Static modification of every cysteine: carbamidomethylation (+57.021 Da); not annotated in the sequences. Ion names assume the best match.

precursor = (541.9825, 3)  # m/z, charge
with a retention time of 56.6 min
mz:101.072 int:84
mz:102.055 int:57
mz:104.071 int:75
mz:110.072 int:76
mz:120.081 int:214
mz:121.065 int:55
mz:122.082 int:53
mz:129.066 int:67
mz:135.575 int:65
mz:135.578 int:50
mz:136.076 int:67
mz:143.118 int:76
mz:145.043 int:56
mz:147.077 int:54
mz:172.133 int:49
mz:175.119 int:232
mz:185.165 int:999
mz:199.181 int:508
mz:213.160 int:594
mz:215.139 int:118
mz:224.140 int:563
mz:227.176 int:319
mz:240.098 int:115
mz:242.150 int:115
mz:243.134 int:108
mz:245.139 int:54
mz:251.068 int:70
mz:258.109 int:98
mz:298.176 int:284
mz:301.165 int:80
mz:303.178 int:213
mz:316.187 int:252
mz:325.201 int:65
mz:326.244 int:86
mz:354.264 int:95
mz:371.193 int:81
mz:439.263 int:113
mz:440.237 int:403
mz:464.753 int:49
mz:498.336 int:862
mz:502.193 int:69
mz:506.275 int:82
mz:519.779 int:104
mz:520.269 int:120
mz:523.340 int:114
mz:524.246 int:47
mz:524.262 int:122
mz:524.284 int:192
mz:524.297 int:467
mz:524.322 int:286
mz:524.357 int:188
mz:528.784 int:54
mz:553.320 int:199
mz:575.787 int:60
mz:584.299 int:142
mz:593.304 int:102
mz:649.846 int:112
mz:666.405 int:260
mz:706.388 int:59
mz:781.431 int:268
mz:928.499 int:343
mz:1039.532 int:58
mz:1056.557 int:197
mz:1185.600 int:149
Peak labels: 175.119 -> y1 | 303.178 -> y2 | 440.237 -> y3 | 553.320 -> y4 | 666.405 -> y5 | 781.431 -> y6 | 928.499 -> y7 | 464.753 -> y7++ | 1056.557 -> y8 | 528.784 -> y8++ | 1185.600 -> y9 | 593.304 -> y9++ | 649.846 -> y10++ | 706.388 -> y11++ | 213.160 -> b2 | 326.244 -> b3 | 1039.532 -> y8-NH3 | 519.779 -> y8-H2O++ | 520.269 -> y8-NH3++ | 584.299 -> y9-H2O++ | 185.165 -> a2 | 199.181 -> int. LL-CO | 215.139 -> int. LE-CO | 227.176 -> int. LL | 240.098 -> int. EQ-H2O | 243.134 -> int. LE | 258.109 -> int. EQ | 371.193 -> int. LEQ | 101.072 -> Imm-Q | 102.055 -> Imm-E | 110.072 -> Imm-H | 120.081 -> Imm-F
Peptide matches:
- VLLLEQFDLLHQR (0.99)
Mods: none; Elemental formula: C75H122N20O20; Monoisotopic mass: 1622.9144 Da; Precursor mass error: +6.9 ppm; Observed mass: 1622.926 Da; Residues whose order the peaks leave open: V1-L2

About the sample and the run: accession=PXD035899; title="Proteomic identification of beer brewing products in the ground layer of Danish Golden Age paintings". Canvas samples extracted in GuHCl/TCEP/CAA/Tris at 80°C, LysC then trypsin digestion, C18 stage-tip cleanup; nanoLC C18 77 min gradient, DDA on Q Exactive HF (pilot top12, main top10) or Q Exactive HF-X. Experimental condition: material: painting ground layer (canvas). Digestion of the proteins employed trypsin. Recorded with HCD fragmentation (instrument: Q Exactive HF).